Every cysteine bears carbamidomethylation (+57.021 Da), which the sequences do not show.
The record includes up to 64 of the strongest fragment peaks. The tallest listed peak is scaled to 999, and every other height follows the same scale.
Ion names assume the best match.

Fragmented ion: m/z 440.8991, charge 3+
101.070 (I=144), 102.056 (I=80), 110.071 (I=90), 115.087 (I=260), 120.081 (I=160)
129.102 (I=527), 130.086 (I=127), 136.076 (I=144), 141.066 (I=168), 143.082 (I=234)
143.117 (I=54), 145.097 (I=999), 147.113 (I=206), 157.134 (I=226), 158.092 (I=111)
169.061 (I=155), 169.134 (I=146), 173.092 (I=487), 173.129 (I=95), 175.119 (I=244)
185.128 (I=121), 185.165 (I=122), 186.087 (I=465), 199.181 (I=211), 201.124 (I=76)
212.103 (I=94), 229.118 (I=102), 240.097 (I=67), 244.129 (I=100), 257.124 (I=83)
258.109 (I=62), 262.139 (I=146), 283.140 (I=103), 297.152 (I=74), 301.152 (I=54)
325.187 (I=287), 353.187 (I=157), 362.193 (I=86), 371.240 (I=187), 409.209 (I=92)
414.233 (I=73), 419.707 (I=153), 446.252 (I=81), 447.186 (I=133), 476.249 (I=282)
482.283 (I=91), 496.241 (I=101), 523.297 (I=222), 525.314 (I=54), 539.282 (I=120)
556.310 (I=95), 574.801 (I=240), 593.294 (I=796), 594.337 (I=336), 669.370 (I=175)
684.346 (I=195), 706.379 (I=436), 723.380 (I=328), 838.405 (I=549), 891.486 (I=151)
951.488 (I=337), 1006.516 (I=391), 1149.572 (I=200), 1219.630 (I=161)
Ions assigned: Imm-F (120.081), y1-H2O (129.102), y1-NH3 (130.086), a2 (145.097), y1 (147.113), b2 (173.092), b3 (244.129), internal AAD (258.109), y2 (262.139), y5 2+ (297.152), internal DGK (301.152), y3 (409.209), internal DGKL (414.233), y8 2+ (446.252), internal PSFD (447.186), y4 (496.241), y10 2+ (539.282), y11 2+ (574.801), y5 (593.294), y6 (706.379), y8 (891.486), y9 (1006.516), y12 (1219.630)
Suggested sequence: TAAADGKLPSFDK
Confidence: 0.99
Next best: none
Chemical formula: C58H93N15O20
Calculated mass: 1319.6721 Da
Bonds covered: 11 of 12
Protein match: Delta(14)-sterol reductase (SMACR_01125, A0A8S8ZP28)
Position in protein: 24-36
Measured neutral mass: 1319.675 Da
Order not fixed by the main ion series: G6-K7

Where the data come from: Sample source (organism): Sordaria macrospora. Sample details: strain: R19027 (wild type); genotype: wild type; genome: PRJNA391581; material: mycelium; time: 7 days; medium: BMM liquid medium; method: trypsin digestion, pH 8. The proteins underwent trypsin digestion.